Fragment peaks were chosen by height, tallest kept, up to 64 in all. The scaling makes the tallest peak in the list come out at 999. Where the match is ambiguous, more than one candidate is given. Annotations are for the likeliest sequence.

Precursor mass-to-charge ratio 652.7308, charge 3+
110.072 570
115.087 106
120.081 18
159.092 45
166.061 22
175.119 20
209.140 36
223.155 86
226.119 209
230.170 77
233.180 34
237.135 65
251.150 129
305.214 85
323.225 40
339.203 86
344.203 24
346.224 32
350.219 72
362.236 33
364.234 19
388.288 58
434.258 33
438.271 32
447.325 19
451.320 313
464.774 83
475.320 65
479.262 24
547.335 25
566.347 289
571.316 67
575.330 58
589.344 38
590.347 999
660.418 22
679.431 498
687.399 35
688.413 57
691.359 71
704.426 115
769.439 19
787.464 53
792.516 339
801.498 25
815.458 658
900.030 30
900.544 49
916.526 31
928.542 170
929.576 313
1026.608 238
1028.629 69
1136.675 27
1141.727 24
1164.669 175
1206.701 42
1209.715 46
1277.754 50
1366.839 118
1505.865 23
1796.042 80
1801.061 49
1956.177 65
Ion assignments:
* 590.347 = b3
* 815.458 = b5
* 110.072 = imm H
* 679.431 = y3
* 792.516 = y4
* 451.320 = y1
* 929.576 = y5
* 566.347 = y2
* 226.119 = internal PQ
* 1164.669 = b8
* 928.542 = b6
* 251.150 = internal HL
* 1366.839 = y9
* 339.203 = internal PQI
* 223.155 = internal HL-CO
* 305.214 = tag ion
* 350.219 = internal IVH
* 1956.177 = precursor
* 237.135 = internal VH
* 475.320 = b2
* 575.330 = internal PQIVH
* 688.413 = internal PQIVHL
* 787.464 = a5
* 1277.754 = b9
* 900.544 = a6
* 209.140 = internal VH-CO
* 687.399 = b4
* 362.236 = b1
* 438.271 = internal PQIV
* 1136.675 = a8
* 479.262 = internal HLID
* 1141.727 = y7
* 1505.865 = b11
* 364.234 = internal HLI
* 447.325 = a2
Call: [TMTpro]-GLDPQIVHLIDK[TMTpro]
Estimated confidence: confident, 99%
PTMs: a TMTpro tag on the N-terminus and a TMTpro tag on K12
Monoisotopic mass: 1955.1701 Da
Matched intensity: 79%
Cleavages seen: 11 of 11
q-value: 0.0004
Protein: Glypican-5 (GPC5, A0A9F5IQ50)
Taxon: Python bivittatus
Observed mass: 1955.171 Da
Residues the ladder does not order: none

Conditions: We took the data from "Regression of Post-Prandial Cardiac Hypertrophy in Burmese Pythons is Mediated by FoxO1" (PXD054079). Sample species: Python bivittatus. enzyme=trypsin. The instrument used was Q Exactive HF-X. The peak lists were processed by MaxQuant, which moves fragments of known charge to their 1+ m/z.